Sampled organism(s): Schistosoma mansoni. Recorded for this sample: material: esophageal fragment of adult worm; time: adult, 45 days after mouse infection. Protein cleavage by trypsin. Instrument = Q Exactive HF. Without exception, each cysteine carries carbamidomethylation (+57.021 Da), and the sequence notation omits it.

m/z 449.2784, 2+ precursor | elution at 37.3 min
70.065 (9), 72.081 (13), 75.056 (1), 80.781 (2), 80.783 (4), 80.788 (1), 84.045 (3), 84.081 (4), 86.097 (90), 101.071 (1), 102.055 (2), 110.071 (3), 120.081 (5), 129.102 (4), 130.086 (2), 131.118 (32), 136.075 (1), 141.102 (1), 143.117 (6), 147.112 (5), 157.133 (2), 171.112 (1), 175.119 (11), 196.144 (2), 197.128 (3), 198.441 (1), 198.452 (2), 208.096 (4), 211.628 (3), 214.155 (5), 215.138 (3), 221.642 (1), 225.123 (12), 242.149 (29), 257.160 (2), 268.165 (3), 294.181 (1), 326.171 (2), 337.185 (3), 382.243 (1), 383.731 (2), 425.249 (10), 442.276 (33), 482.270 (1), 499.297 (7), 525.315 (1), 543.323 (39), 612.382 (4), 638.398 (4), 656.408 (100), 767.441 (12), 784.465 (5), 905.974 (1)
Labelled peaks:
Imm-P	70.065
Imm-V	72.081
Imm-Q-NH3	84.045
Imm-L/I	86.097
Imm-Q	101.071
internal AV-CO	143.117
internal AV	171.112
y1	175.119
internal IT-H2O	197.128
a2	214.155
internal IT	215.138
y4++	221.642
b2-NH3	225.123
b2	242.149
y2-NH3	257.160
internal PAV	268.165
y7-H2O++	383.731
y4-NH3	425.249
y4	442.276
y5-H2O	525.315
y5	543.323
y6-H2O	638.398
y6	656.408
y7-NH3	767.441
y7	784.465
Leading candidate: LQITPAVR
Confidence: confident
Runners-up: none close
Molecular formula: C40H72N12O11
Observed mass: 896.542 Da